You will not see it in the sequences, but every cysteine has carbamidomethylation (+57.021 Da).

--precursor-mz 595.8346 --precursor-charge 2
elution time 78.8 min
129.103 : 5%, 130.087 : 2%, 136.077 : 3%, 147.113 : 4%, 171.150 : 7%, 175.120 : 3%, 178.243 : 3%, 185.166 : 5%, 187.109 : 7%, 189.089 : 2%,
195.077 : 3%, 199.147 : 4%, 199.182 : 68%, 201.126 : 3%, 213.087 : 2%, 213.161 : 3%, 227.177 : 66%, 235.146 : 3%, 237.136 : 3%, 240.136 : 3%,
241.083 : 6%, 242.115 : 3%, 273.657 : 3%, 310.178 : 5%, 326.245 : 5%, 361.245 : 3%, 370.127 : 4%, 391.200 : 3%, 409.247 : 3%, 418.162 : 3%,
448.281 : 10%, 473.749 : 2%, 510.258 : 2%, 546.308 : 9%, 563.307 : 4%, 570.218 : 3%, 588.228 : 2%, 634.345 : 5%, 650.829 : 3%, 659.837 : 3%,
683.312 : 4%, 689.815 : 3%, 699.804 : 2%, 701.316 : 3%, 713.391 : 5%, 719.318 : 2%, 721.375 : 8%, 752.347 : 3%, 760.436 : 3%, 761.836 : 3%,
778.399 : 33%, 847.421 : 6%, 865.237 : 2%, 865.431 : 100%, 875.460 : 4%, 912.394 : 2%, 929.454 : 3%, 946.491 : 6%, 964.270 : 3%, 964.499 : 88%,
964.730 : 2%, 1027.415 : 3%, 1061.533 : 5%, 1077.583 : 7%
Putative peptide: LLVSGSADSTLK (very strong)
Precursor mass error: -0.6 ppm; Share of listed intensity explained: 75%; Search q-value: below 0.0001; Source protein: NLE domain-containing protein (gldi-1, Q9TYV3); Protein positions: 416-427; Organism: Caenorhabditis elegans; Precursor neutral mass: 1189.655 Da
Matched peaks: 129.103: y1-H2O | 130.087: y1-NH3 | 147.113: y1 | 185.166: int. LV-CO | 187.109: int. VS | 189.089: int. ST | 199.182: a2 | 213.161: int. LV | 227.177: b2 | 326.245: b3 | 361.245: y3 | 448.281: y4 | 473.749: y10-H2O++ | 563.307: y5 | 634.345: y6 | 721.375: y7 | 778.399: y8 | 847.421: y9-H2O | 865.431: y9 | 946.491: y10-H2O | 964.499: y10 | 1077.583: y11

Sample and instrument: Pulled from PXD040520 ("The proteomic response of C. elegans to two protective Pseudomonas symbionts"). The origin of the sample is Caenorhabditis elegans. Sample conditions: material: whole body; genotype: wild type; treatment: Pseudomonas lurida MYb11; time: 12 h post L4 (young adult); medium: peptone-free medium plates. Enzymatic digestion was performed using trypsin. The spectra come from Orbitrap Fusion Lumos, and fragmentation was by HCD.